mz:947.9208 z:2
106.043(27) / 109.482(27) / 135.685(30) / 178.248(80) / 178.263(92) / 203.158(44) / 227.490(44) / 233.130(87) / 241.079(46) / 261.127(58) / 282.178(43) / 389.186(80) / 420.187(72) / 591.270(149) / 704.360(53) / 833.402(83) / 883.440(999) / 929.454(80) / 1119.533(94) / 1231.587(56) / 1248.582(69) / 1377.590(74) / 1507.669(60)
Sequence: M[Oxidation]LQEEESAQEISGDANK
Confidence in the match: 99%
Modified residues: oxidation on M1 | Formula: C75H123N21O34S | Calculated monoisotopic mass: 1893.8262 Da | Precursor mass error: +0.4 ppm | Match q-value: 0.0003 | Neutral mass: 1893.827 Da | Residues whose order the peaks leave open: M1-L2, S7-Q9, S12-K17
Peak labels: 233.130 -> a2, 261.127 -> b2, 389.186 -> b3, 591.270 -> y6, 704.360 -> y7, 833.402 -> y8, 1119.533 -> y11, 1248.582 -> y12

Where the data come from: The sample: organism: Saccharomyces cerevisiae. The sample was digested using trypsin. Note that fragmentation was by HCD.